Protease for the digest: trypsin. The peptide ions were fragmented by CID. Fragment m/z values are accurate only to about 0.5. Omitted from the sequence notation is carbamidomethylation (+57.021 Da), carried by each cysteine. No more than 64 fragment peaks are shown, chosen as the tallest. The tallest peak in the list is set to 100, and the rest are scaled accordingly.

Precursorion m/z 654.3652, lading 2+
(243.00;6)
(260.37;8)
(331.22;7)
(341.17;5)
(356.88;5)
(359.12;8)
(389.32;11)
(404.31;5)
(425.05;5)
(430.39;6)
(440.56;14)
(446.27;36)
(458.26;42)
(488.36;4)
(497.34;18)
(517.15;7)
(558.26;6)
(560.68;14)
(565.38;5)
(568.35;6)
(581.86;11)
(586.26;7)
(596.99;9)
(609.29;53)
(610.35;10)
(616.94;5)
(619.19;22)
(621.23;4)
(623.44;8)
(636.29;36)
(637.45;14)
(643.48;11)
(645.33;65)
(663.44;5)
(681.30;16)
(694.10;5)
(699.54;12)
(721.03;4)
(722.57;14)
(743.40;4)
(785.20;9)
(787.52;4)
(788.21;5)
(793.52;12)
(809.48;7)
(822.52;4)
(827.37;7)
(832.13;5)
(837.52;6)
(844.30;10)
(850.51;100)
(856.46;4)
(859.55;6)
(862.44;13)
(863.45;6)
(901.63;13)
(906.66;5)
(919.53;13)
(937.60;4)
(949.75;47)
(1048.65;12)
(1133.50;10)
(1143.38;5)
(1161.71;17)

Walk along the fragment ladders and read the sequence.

The precursor sits at m/z 654.3652 with charge 2+, so the neutral mass is 1306.716 Da.

With water plus a proton (19.018) as the starting point, the y ladder from the C-terminus reads:
y2 260.37: +241.35 = possibly K/Q + L/I (order not shown)
y3 389.32: +128.95 = E
y4 446.27: +56.95 = G
y5 609.29: +163.02 = Y
y6 722.57: +113.28 = L/I
y7 793.52: +70.95 = A
y8 850.51: +56.99 = G
y9 949.75: +99.24 = V
From the final y ion to the full peptide (MH+): 357.97 = a stretch that the mass alone does not identify

b series | from N-terminus | start H+ (1.007):
b 359.12: +358.11 = a stretch that the mass alone does not identify
b 458.26: +99.14 = V
b 586.26: +128.00 = possibly K/Q, or A + G (order not shown)
b 699.54: +113.28 = L/I
b 862.44: +162.90 = Y
b 919.53: +57.09 = G
b 1048.65: +129.12 = E
b 1161.71: +113.06 = L/I
Last b -> MH+ - H2O (whole peptide): 128.00 = K/Q

What the steps support is [gap 358.11]VGALYGEL(K/Q); they leave the rest open. Leu and Ile weigh the same, so both are written L.

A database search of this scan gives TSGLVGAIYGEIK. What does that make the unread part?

- TSGL: calculated 358.185, observed 358.11
The peptide's calculated mass is 1306.713 Da.

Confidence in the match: confident
Explained peaks:
260.37  y2
331.22  a4
341.17  b4-H2O
359.12  b4
389.32  y3
430.39  a5
446.27  y4
458.26  b5
497.34  b6-H2O
560.68  y11++
568.35  b7-H2O
586.26  b7
609.29  y5
610.35  y5 iso1
645.33  precursor-H2O++
699.54  b8
722.57  y6
793.52  y7
850.51  y8
862.44  b9
863.45  b9 iso1
901.63  b10-H2O
919.53  b10
949.75  y9
1048.65  b11
1161.71  b12